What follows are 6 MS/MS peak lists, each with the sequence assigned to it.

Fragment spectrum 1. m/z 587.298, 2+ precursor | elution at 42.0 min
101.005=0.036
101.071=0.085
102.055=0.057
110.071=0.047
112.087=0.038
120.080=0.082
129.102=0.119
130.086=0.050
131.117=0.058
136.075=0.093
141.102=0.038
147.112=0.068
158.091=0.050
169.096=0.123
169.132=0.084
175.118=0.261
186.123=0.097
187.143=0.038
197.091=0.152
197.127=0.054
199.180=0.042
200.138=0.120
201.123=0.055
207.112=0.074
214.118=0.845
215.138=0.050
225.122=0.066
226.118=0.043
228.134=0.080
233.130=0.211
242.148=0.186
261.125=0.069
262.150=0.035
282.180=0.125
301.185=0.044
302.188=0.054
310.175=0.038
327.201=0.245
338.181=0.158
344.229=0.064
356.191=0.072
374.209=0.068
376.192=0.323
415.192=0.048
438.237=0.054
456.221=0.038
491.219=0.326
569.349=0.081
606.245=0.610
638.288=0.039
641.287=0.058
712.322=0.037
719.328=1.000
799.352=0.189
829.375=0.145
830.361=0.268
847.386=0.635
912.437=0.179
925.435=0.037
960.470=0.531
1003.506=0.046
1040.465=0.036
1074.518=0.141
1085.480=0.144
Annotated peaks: [(175.118, "y1"), (376.192, "y3"), (491.219, "y4"), (606.245, "y5"), (719.328, "y6"), (847.386, "y7"), (960.470, "y8"), (1074.518, "y9"), (214.118, "b2"), (327.201, "b3"), (158.091, "y1-17"), (829.375, "y7-18"), (830.361, "y7-17"), (415.192, "y7-18^2+"), (197.091, "b2-17"), (310.175, "b3-17"), (438.237, "b4-17"), (186.123, "a2"), (200.138, "internal NL-28"), (228.134, "internal NL"), (242.148, "internal LQ"), (356.191, "internal NLQ"), (101.071, "imm Q"), (112.087, "imm R-17")]
Rank 1: VNLQIDDSNR
Assignment confidence: 99%
Molecular formula: C47H80N16O19
Backbone bonds with an ion: 8 of 9
Neutral mass: 1172.581 Da
Order taken from the database: S8-N9

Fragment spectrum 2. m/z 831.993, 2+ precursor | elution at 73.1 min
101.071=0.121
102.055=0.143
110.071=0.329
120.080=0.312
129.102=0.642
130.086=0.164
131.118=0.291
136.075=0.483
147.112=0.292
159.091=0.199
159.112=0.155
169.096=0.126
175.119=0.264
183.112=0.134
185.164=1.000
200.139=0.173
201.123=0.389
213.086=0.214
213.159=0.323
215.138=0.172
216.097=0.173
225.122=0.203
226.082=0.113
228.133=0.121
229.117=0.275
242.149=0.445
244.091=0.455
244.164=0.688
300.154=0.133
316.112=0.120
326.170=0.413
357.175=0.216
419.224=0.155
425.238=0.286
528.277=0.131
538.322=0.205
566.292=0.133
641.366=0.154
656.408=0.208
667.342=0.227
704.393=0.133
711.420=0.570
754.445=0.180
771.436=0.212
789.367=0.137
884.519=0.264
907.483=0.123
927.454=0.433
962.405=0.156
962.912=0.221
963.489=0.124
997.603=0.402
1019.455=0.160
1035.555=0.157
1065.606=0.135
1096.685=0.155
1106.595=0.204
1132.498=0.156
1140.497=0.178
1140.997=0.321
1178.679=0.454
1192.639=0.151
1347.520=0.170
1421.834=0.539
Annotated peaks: [(147.112, "y1"), (244.164, "y2"), (656.408, "y6"), (771.436, "y7"), (884.519, "y8"), (997.603, "y9"), (1421.834, "y13"), (711.420, "y13^2+"), (242.149, "b2"), (129.102, "y1-18"), (130.086, "y1-17"), (225.122, "b2-17"), (326.170, "internal PDL"), (425.238, "internal PDLV"), (538.322, "internal PDLVL"), (101.071, "imm Q")]
Rank 1: IQPDLVLIDGNKIPK
Assignment confidence: 99%
Molecular formula: C76H131N19O22
Backbone bonds with an ion: 7 of 14
Neutral mass: 1661.971 Da
Order taken from the database: I1-Q2, P3-V6, G10-I13

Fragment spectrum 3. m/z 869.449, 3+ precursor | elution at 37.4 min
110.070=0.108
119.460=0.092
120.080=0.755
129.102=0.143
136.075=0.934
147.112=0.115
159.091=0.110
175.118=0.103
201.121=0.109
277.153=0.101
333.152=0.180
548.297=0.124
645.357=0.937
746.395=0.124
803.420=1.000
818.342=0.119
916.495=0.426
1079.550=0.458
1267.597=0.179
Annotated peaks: [(147.112, "y1"), (548.297, "y6"), (645.357, "y7"), (746.395, "y8"), (803.420, "y9"), (916.495, "y10"), (333.152, "b3"), (1267.597, "b12"), (129.102, "y1-18"), (201.121, "y2-17"), (1079.550, "y21-17^2+"), (277.153, "internal LY"), (110.070, "imm H"), (120.080, "imm F"), (136.075, "imm Y")]
Rank 1: AFNVQGEDHIVGFLYLGTPGTTAAK
Assignment confidence: 90%
Molecular formula: C119H180N30O36
Backbone bonds with an ion: 8 of 24
Neutral mass: 2605.325 Da
Order taken from the database: A1-N3, V4-G12, F13-Y15, G20-A24

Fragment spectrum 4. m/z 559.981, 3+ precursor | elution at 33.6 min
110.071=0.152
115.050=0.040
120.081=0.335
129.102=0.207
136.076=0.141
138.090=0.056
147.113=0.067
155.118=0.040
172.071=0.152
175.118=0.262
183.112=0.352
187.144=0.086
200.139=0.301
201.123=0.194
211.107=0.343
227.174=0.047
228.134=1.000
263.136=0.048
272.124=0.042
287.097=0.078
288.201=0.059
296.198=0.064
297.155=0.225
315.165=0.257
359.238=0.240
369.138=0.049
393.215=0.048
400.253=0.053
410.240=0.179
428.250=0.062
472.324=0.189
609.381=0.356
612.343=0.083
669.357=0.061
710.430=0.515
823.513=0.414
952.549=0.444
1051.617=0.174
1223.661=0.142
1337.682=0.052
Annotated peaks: [(175.118, "y1"), (288.201, "y2"), (359.238, "y3"), (472.324, "y4"), (609.381, "y5"), (710.430, "y6"), (823.513, "y7"), (952.549, "y8"), (1051.617, "y9"), (1223.661, "y11"), (612.343, "y11^2+"), (669.357, "y12^2+"), (228.134, "b2"), (211.107, "b2-17"), (200.139, "a2"), (172.071, "internal NG"), (272.124, "internal GDV"), (287.097, "internal NGD"), (110.071, "imm H")]
Rank 1: LNINGDVELTHLAIR
Assignment confidence: 99%
Molecular formula: C73H124N22O23
Backbone bonds with an ion: 12 of 14
Neutral mass: 1676.921 Da
Order taken from the database: L1-N2, G5-D6

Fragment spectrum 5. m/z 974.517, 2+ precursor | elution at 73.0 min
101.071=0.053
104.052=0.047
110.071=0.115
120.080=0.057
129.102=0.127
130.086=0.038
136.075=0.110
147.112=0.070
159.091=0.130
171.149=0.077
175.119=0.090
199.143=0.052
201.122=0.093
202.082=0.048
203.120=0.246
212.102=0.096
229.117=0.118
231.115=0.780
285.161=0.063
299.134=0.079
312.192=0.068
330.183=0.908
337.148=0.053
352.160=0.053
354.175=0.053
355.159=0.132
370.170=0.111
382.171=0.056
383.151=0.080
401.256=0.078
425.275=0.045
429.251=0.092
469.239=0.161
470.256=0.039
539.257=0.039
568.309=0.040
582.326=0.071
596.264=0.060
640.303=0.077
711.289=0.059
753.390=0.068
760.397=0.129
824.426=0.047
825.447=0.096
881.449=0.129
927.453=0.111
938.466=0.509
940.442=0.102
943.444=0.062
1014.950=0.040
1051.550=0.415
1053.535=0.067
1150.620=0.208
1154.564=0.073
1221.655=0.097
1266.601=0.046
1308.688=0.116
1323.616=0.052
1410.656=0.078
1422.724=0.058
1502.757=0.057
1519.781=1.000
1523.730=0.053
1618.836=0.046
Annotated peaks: [(175.119, "y1"), (539.257, "y4"), (640.303, "y5"), (753.390, "y6"), (824.426, "y7"), (881.449, "y8"), (938.466, "y9"), (1051.550, "y10"), (1150.620, "y11"), (1221.655, "y12"), (1308.688, "y13"), (1422.724, "y14"), (1519.781, "y15"), (760.397, "y15^2+"), (1618.836, "y16"), (231.115, "b2"), (330.183, "b3"), (429.251, "b4"), (1502.757, "y15-17"), (203.120, "a2"), (401.256, "a4"), (171.149, "internal VV-28"), (199.143, "internal VV"), (202.082, "internal NS"), (212.102, "internal PN"), (299.134, "internal PNS"), (370.170, "internal PNSA"), (469.239, "internal PNSAV"), (582.326, "internal PNSAVI"), (104.052, "imm M"), (136.075, "imm Y")]
Rank 1: MVVVPNSAVIGGAITNYSR
Assignment confidence: 99%
Molecular formula: C85H142N24O26S
Backbone bonds with an ion: 15 of 18
Neutral mass: 1947.019 Da
Order taken from the database: M1-V2, N16-S18

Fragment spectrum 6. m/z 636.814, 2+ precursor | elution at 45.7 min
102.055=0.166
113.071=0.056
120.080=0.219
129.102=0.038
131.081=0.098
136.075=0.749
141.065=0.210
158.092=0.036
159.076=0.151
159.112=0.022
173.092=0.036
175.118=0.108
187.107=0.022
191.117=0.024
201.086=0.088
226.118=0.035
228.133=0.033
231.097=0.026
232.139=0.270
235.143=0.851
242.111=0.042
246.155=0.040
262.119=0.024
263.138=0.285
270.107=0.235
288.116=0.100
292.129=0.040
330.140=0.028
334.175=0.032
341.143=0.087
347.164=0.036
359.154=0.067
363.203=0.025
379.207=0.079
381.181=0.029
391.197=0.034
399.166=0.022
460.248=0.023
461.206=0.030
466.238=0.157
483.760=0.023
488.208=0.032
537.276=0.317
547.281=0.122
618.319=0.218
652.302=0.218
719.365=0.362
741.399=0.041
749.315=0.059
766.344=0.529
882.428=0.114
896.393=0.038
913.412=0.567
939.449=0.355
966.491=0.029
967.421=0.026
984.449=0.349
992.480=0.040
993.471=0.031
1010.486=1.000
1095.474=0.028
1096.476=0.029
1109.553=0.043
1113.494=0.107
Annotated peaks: [(175.118, "y1"), (232.139, "y2"), (347.164, "y3"), (460.248, "y4"), (547.281, "y5"), (618.319, "y6"), (719.365, "y7"), (882.428, "y8"), (939.449, "y9"), (1010.486, "y10"), (1109.553, "y11"), (263.138, "b2"), (334.175, "b3"), (391.197, "b4"), (158.092, "y1-17"), (330.140, "y3-17"), (992.480, "y10-18"), (235.143, "a2"), (363.203, "a4"), (131.081, "internal AS-28"), (141.065, "internal AS-18"), (159.076, "internal AS"), (173.092, "internal TA"), (228.133, "internal VAG"), (292.129, "internal AGY"), (136.075, "imm Y")]
Rank 1: YVAGYTASLDGR
Assignment confidence: 99%
Molecular formula: C56H85N15O19
Backbone bonds with an ion: 11 of 11
Neutral mass: 1271.613 Da
Order taken from the database: none

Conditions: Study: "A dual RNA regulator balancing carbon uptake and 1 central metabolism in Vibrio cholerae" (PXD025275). In terms of species, the sample is from Vibrio cholerae O1 biovar El Tor str. N16961. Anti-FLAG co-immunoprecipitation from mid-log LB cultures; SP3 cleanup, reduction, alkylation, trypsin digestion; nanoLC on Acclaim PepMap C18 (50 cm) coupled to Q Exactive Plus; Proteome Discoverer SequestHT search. The sample: material: cell lysate immunoprecipitate; genotype: wild type with SPA-tagged vcdP over-expression plasmid; treatment: anti-FLAG pull-down; medium: LB; time: mid-log phase. Proteins were digested with trypsin. Spectra from Q Exactive Plus, fragmentation method HCD.